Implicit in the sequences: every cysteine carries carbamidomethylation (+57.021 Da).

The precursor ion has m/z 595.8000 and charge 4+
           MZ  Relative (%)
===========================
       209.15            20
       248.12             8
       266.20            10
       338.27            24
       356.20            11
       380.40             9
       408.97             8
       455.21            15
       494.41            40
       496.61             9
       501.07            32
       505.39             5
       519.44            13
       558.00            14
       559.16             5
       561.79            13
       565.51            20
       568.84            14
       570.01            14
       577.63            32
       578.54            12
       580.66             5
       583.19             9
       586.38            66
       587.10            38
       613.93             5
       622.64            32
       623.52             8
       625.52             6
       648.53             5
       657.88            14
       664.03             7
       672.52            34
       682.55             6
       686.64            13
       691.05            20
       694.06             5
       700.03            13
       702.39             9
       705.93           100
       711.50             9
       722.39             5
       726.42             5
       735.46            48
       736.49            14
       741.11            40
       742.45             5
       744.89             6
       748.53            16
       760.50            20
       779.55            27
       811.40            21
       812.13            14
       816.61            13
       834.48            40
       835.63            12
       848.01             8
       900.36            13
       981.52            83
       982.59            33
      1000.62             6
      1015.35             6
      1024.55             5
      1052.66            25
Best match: HKGSFETIHVEDALGHQFATR (firm)
Mods: none | Chemical formula: C105H158N32O32 | Monoisotopic mass: 2379.1720 Da | Mass error: -0.5 ppm | Share of listed intensity explained: 42% | Backbone bonds with an ion: 13 of 20 | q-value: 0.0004 | Precursor neutral mass: 2379.171 Da | Order not shown by the fragments: G3-S4, F5-E6, T7-I8, E11-D12, F18-R21
Fragment ions:
y4 494.41
y6++ 380.40
y7 816.61
y7++ 408.97
y9 1000.62
y9++ 501.07
y12++ 672.52
y13++ 741.11
y15++ 848.01
y17+++ 657.88
y19+++ 705.93
y20+++ 748.53
b2 266.20
b8 900.36
b9++ 519.44
b10++ 568.84
b12++ 691.05
b13++ 726.42
b15++ 811.40
b16+++ 587.10
y11-H2O++ 613.93
b2-H2O or y4++ 248.12
y11++ or y5 622.64

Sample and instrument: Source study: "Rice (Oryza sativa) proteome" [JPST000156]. The analysed material came from Oryza sativa. Shotgun proteogenomics of undifferentiated cultured rice cells to build a proteome database that maps peptides to the rice genome and finds novel gene features. Tryptic digests were analysed unfractionated or after strong cation exchange or isoelectric focusing fractionation. Proteins were proteolysed with trypsin. The measurements were made on LTQ Orbitrap. Fragments were measured at unit resolution, so match them within 0.5 m/z.